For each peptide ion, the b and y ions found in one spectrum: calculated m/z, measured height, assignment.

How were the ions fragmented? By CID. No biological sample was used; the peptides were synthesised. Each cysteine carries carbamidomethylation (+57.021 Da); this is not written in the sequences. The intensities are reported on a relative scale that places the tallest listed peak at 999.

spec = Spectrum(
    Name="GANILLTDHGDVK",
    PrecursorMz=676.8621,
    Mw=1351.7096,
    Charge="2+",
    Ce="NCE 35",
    mz=[243.109, 246.181, 356.193, 361.208, 386.185, 418.230, 442.727, 468.251, 469.277, 496.762, 499.269, 554.275, 555.289, 582.361, 603.809, 612.833, 648.351, 670.315, 683.409, 771.363, 798.436, 884.447, 935.495, 992.516, 997.531, 1107.543, 1110.615, 1206.611, 1224.658],
    I=[111, 368, 221, 28, 2, 87, 31, 3, 208, 7, 42, 67, 357, 169, 25, 187, 57, 149, 16, 716, 34, 999, 113, 48, 746, 999, 64, 209, 27],
    label=["b3", "y2", "b4", "y3", "y7++", "y4", "y8++", "b9++", "b5", "b10++", "y9++", "b11++", "y5", "b6", "b12++", "y11++", "y12++", "y6", "b7", "y7", "b8", "y8", "b9", "b10", "y9", "b11", "y10", "b12", "y11"]
)

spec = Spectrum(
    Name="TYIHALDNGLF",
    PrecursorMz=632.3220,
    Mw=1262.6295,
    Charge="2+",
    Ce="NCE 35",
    mz=[265.118, 279.170, 336.192, 450.235, 493.241, 515.261, 549.783, 565.262, 581.798, 699.382, 749.383, 814.409, 886.442, 928.452, 985.474, 999.526, 1098.558],
    I=[13, 22, 52, 280, 137, 107, 999, 82, 28, 122, 15, 99, 69, 91, 182, 178, 338],
    label=["b2", "y2", "y3", "y4", "b9++", "b4", "b10++", "y5", "y10++", "b6", "y7", "b7", "y8", "b8", "b9", "y9", "b10"]
)

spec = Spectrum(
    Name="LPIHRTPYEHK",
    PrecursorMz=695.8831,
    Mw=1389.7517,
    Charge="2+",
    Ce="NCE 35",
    mz=[211.144, 284.172, 324.228, 359.722, 387.693, 408.248, 413.214, 461.287, 534.273, 554.301, 576.278, 617.388, 622.830, 639.341, 673.330, 718.436, 774.378, 815.489, 930.479, 978.552, 1067.538, 1107.595, 1180.622, 1244.653],
    I=[13, 148, 21, 4, 4, 11, 18, 134, 164, 98, 36, 267, 999, 491, 630, 175, 129, 5, 141, 147, 133, 706, 99, 147],
    label=["b2", "y2", "b3", "b6++", "y6++", "b7++", "y3", "b4", "y8++", "b9++", "y4", "b5", "b10++", "y10++", "y5", "b6", "y6", "b7", "y7", "b8", "y8", "b9", "y9", "b10"]
)

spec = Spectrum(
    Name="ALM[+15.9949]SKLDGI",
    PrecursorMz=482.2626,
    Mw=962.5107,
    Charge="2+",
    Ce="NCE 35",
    mz=[185.128, 189.123, 273.168, 274.149, 304.150, 316.684, 330.691, 332.164, 388.205, 390.202, 416.715, 417.234, 419.196, 446.744, 545.329, 547.291, 632.361, 660.375, 775.402, 779.397, 832.423, 892.481],
    I=[265, 81, 1, 1, 57, 6, 8, 222, 31, 818, 65, 103, 51, 178, 95, 70, 808, 92, 202, 999, 141, 2],
    label=["b2", "y2", "y5++", "b5++", "y3", "y6++", "b6++", "b3", "b7++", "y7++", "b8++", "y4", "b4", "y8++", "y5", "b5", "y6", "b6", "b7", "y7", "b8", "y8"]
)

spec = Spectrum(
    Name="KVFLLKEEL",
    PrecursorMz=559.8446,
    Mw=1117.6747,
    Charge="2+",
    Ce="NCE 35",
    mz=[228.171, 261.145, 316.187, 365.255, 375.239, 390.187, 429.776, 446.263, 488.323, 494.297, 518.282, 601.407, 631.366, 729.502, 744.450, 858.545, 891.519, 987.587, 990.587],
    I=[113, 44, 36, 4, 79, 33, 36, 38, 160, 442, 364, 454, 386, 170, 241, 120, 999, 50, 463],
    label=["b2", "y2", "y5++", "b6++", "b3", "y3", "b7++", "y7++", "b4", "b8++", "y4", "b5", "y5", "b6", "y6", "b7", "y7", "b8", "y8"]
)

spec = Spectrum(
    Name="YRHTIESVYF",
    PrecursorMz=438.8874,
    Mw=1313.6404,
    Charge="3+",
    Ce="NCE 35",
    mz=[160.589, 166.086, 229.119, 320.172, 329.150, 336.185, 428.218, 444.222, 457.231, 493.756, 498.245, 515.250, 558.278, 575.288, 644.293, 671.362, 757.377, 800.405, 858.424, 986.505],
    I=[1, 243, 2, 18, 76, 3, 3, 3, 1, 193, 1, 2, 2, 999, 1, 1, 1, 1, 1, 9],
    label=["b2++", "y1", "b3++", "b2", "y2", "b5++", "y3", "b7++", "b3", "b8++", "y8++", "y4", "b4", "b9++", "y5", "b5", "y6", "b6", "y7", "b8"]
)

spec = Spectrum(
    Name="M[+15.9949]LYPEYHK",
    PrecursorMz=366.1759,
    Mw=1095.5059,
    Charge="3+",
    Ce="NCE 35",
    mz=[147.113, 224.121, 261.127, 284.172, 337.169, 418.701, 424.190, 447.235, 475.243, 475.707, 521.243, 576.278, 650.285, 673.330, 813.349],
    I=[53, 377, 110, 52, 995, 999, 91, 138, 186, 112, 77, 21, 42, 75, 3],
    label=["y1", "y3++", "b2", "y2", "y5++", "y6++", "b3", "y3", "y7++", "b7++", "b4", "y4", "b5", "y5", "b6"]
)

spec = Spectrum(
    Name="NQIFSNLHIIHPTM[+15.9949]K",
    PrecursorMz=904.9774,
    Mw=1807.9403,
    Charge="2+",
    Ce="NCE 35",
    mz=[294.148, 356.193, 395.196, 428.241, 492.249, 503.261, 534.285, 553.313, 590.293, 590.827, 610.334, 629.308, 659.357, 704.336, 707.883, 727.385, 742.392, 758.407, 783.927, 817.420, 847.956, 855.476, 954.479, 992.535, 1067.563, 1105.619, 1180.647, 1219.662, 1306.694, 1317.706, 1414.759, 1453.762, 1515.807, 1566.846, 1662.842],
    I=[22, 188, 90, 228, 589, 169, 6, 150, 16, 16, 16, 462, 15, 70, 101, 124, 398, 266, 246, 218, 316, 557, 245, 358, 432, 543, 954, 200, 192, 999, 58, 362, 16, 130, 20],
    label=["y2", "b3", "y3", "y7++", "y4", "b4", "b9++", "y9++", "b5", "b10++", "y10++", "y5", "b11++", "b6", "b12++", "y12++", "y6", "b13++", "y13++", "b7", "y14++", "y7", "b8", "y8", "b9", "y9", "b10", "y10", "y11", "b11", "b12", "y12", "b13", "y13", "b14"]
)

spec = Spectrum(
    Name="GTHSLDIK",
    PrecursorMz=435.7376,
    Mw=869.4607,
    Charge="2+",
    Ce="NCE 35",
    mz=[147.113, 159.076, 192.087, 260.197, 296.135, 306.143, 356.703, 375.224, 383.167, 407.227, 488.308, 496.251, 575.340, 611.278, 712.399, 724.362, 813.446],
    I=[54, 5, 1, 842, 33, 1, 272, 8, 25, 11, 20, 16, 118, 999, 34, 45, 1],
    label=["y1", "b2", "b4++", "y2", "b3", "b6++", "y6++", "y3", "b4", "y7++", "y4", "b5", "y5", "b6", "y6", "b7", "y7"]
)

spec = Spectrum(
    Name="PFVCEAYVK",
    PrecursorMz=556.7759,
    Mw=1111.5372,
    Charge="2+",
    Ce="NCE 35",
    mz=[245.128, 246.181, 305.166, 344.197, 385.181, 409.245, 434.715, 480.282, 504.228, 508.250, 609.324, 633.270, 704.307, 769.355, 867.371, 868.423, 966.439, 1015.492],
    I=[330, 52, 1, 115, 9, 62, 21, 93, 46, 45, 91, 45, 51, 528, 108, 999, 112, 207],
    label=["b2", "y2", "y5++", "b3", "y6++", "y3", "y7++", "y4", "b4", "y8++", "y5", "b5", "b6", "y6", "b7", "y7", "b8", "y8"]
)

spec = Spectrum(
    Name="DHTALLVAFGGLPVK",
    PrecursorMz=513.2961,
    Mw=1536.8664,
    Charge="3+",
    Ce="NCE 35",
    mz=[147.113, 172.121, 213.093, 246.181, 253.093, 257.173, 326.177, 343.234, 354.141, 359.218, 375.711, 394.737, 411.229, 425.178, 444.271, 456.318, 484.764, 500.813, 538.262, 541.785, 557.355, 570.361, 598.327, 643.398, 646.854, 651.346, 696.388, 717.429, 750.414, 788.466, 821.452, 887.535, 968.520, 1000.619, 1082.563, 1195.647],
    I=[9, 1, 2, 15, 9, 4, 21, 344, 7, 328, 315, 346, 591, 13, 74, 81, 684, 6, 18, 79, 3, 999, 248, 25, 29, 188, 362, 501, 318, 155, 413, 10, 2, 1, 15, 6],
    label=["y1", "y3++", "b4++", "y2", "b2", "y5++", "b6++", "y3", "b3", "y7++", "b7++", "y8++", "b8++", "b4", "y9++", "y4", "b9++", "y10++", "b5", "b11++", "y11++", "y6", "b12++", "y13++", "b13++", "b6", "b14++", "y7", "b7", "y8", "b8", "y9", "b9", "y10", "b11", "b12"]
)

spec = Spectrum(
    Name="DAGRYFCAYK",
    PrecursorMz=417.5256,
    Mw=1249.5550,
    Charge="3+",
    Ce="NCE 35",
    mz=[147.113, 187.071, 191.110, 200.601, 244.093, 271.126, 282.132, 310.176, 344.660, 355.666, 381.213, 400.194, 426.191, 435.682, 471.200, 504.242, 532.753, 541.244, 552.732, 563.257, 568.271, 688.312, 710.326, 851.376, 870.356, 941.393, 1007.477],
    I=[4, 65, 2, 2, 2, 15, 2, 11, 16, 22, 54, 33, 3, 17, 6, 10, 999, 62, 8, 4, 29, 7, 2, 1, 1, 1, 1],
    label=["y1", "b2", "y3++", "b4++", "b3", "y4++", "b5++", "y2", "y5++", "b6++", "y3", "b4", "y6++", "b7++", "b8++", "y7++", "y8++", "y4", "b9++", "b5", "y9++", "y5", "b6", "y6", "b7", "b8", "y7"]
)

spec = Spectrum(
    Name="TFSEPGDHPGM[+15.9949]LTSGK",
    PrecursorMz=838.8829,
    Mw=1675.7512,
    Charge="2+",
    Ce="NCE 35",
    mz=[249.123, 291.166, 336.155, 392.214, 436.183, 465.198, 472.237, 484.709, 505.298, 513.220, 558.261, 562.251, 586.737, 606.788, 619.272, 643.280, 652.333, 671.309, 693.803, 709.355, 714.825, 734.299, 737.319, 765.830, 788.359, 806.408, 871.358, 943.467, 968.411, 1025.432, 1058.494, 1115.515, 1172.468, 1212.568, 1285.552, 1341.610, 1386.599, 1428.642, 1473.631, 1530.653, 1575.711],
    I=[20, 19, 25, 52, 23, 52, 32, 9, 26, 11, 17, 22, 11, 509, 16, 14, 37, 36, 35, 66, 245, 112, 14, 26, 63, 999, 205, 193, 3, 7, 16, 42, 32, 385, 30, 11, 27, 40, 9, 9, 4],
    label=["b2", "y3", "b3", "y4", "b8++", "b4", "y9++", "b9++", "y5", "b10++", "y11++", "b5", "b11++", "y12++", "b6", "b12++", "y6", "y13++", "b13++", "y7", "y14++", "b7", "b14++", "b15++", "y15++", "y8", "b8", "y9", "b9", "b10", "y10", "y11", "b11", "y12", "b12", "y13", "b13", "y14", "b14", "b15", "y15"]
)

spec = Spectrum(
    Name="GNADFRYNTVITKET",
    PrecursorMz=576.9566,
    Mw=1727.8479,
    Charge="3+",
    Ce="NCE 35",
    mz=[172.072, 189.105, 243.109, 249.108, 296.171, 331.156, 345.705, 358.136, 377.203, 396.229, 453.251, 469.709, 478.251, 505.204, 520.233, 569.767, 591.335, 612.833, 626.309, 661.305, 686.367, 690.403, 740.881, 743.880, 779.399, 791.451, 805.402, 824.369, 836.420, 905.494, 938.411, 1039.459, 1068.557, 1138.528, 1251.612, 1352.659],
    I=[32, 1, 53, 12, 33, 5, 37, 41, 58, 20, 23, 26, 216, 40, 242, 13, 999, 51, 150, 31, 94, 210, 83, 395, 466, 55, 489, 23, 4, 10, 52, 37, 4, 25, 8, 3],
    label=["b2", "y3++", "b3", "y2", "y5++", "b6++", "y6++", "b4", "y3", "y7++", "y8++", "b8++", "y4", "b5", "b9++", "b10++", "y5", "y10++", "b11++", "b6", "y11++", "y6", "b13++", "y12++", "y13++", "y7", "b14++", "b7", "y14++", "y8", "b8", "b9", "y9", "b10", "b11", "b12"]
)